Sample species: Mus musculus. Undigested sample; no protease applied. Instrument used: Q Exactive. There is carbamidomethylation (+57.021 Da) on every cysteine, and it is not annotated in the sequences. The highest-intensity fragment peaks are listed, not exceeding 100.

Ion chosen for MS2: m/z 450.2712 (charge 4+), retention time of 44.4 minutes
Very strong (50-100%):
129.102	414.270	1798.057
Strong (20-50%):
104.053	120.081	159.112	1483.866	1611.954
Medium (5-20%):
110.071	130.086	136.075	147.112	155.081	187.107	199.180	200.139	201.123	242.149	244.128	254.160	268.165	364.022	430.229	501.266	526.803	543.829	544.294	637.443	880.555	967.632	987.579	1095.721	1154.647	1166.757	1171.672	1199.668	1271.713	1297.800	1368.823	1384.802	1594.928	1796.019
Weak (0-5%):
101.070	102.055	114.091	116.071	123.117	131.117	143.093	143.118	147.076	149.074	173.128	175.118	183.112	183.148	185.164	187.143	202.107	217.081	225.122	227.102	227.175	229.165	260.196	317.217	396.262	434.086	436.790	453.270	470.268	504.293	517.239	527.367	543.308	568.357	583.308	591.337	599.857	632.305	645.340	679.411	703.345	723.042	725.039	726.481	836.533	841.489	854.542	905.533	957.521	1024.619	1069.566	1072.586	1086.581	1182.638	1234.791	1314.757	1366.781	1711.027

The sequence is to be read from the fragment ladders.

Since the precursor at m/z 450.2712 has charge 4+, its neutral mass is 1797.056 Da.

y series, read from the C-terminus, starting from water plus a proton (19.018):
y1 147.112: +128.094 = K
y2 260.196: +113.084 = L/I
y3 317.217: +57.021 = G
y4 414.270: +97.053 = P
y? 726.481: +312.211 = a gap consistent with R + R
y? 854.542: +128.061 = Q
y? 967.632: +113.090 = L/I
y? 1095.721: +128.089 = K
y? 1166.757: +71.036 = A
y? 1297.800: +131.043 = M
y? 1483.866: +186.066 = a gap that could be W, or A + D, or E + G
y? 1611.954: +128.088 = K
y? 1711.027: +99.073 = V
From the final y ion to the full peptide (MH+): 87.04 = S

The b ladder begins at 1.007 (a proton) and is read from the N-terminus:
b2 187.107: +186.100 = a gap that could be S + V
b4 430.229: +243.122 = a gap that could be D + K, or R + S
b5 501.266: +71.037 = A
b6 632.305: +131.039 = M
b7 703.345: +71.040 = A
b? 1072.586: +369.241 = a gap, not read here
b? 1271.713: +199.127 = a gap that could be A + K
b? 1384.802: +113.089 = L/I

From b 430.229, y 1483.866 and the neutral mass: 115.02 = D

Combined: SVKDAMAKLQ<gap 199.127>LPGLK. These steps give only the mass of each gap. L = Leu or Ile.

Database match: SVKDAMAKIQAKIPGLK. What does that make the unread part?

AK accounts for the 199.127 gap (calc. 199.132).
Peptide mass: 1797.055 Da (calculated).

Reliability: near certain, 99%
Explained peaks:
mz,ion
101.07,Imm-Q
104.05,Imm-M
129.10,y1-H2O
130.09,y1-NH3
147.11,y1
159.11,y3^2
187.11,b2
260.20,y2
268.17,int(IPG)
317.22,y3
396.26,y4-H2O
414.27,y4
430.23,b4
501.27,b5
632.31,b6
703.35,b7
726.48,y7
854.54,y8
967.63,y9
1072.59,b10
1095.72,y10
1166.76,y11
1271.71,b12
1297.80,y12
1366.78,b13-H2O
1384.80,b13
1483.87,y14
1594.93,y15-NH3
1611.95,y15
1711.03,y16
1798.06,p